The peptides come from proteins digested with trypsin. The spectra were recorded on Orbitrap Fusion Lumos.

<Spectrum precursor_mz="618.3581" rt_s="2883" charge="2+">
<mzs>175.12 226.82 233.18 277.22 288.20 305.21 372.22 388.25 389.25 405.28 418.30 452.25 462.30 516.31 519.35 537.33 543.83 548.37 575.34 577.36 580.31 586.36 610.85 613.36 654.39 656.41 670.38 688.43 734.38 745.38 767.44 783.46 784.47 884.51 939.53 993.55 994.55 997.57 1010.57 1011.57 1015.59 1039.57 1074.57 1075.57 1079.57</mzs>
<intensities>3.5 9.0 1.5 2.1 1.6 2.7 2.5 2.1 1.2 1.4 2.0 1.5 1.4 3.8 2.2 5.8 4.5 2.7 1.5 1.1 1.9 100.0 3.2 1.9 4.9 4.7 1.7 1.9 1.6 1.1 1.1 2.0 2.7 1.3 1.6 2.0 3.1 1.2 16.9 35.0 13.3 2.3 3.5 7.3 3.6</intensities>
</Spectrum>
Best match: [+304.2071]-M[+15.9949]QPGITLR
Est. probability: 0.90
Could also be: n/a
Mods: a TMTpro tag on the N-terminus and oxidation on M1; Theoretical neutral mass: 1234.7028 Da; Mass error: -1.0 ppm; Matched intensity: 50%; Cleavages seen: 6 of 7; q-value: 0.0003; Order not fixed by the main ion series: P3-G4
Peak annotations:
  175.12 y1 +R
  288.20 y2 +L
  389.25 y3 +T
  656.41 y6 +PGI
  784.47 y7 +Q
  452.25 b1 +[+304.2071]-M[+15.9949]
  580.31 b2 +Q
  734.38 b4 +PG
  372.22 y3-NH3
  767.44 y7-NH3
  516.31 b2-CH4SO
  613.36 b3-CH4SO
  670.38 b4-CH4SO
  783.46 b5-CH4SO
  884.51 b6-CH4SO
  586.36 precursor-CH4SO^2+
  305.21 whole tag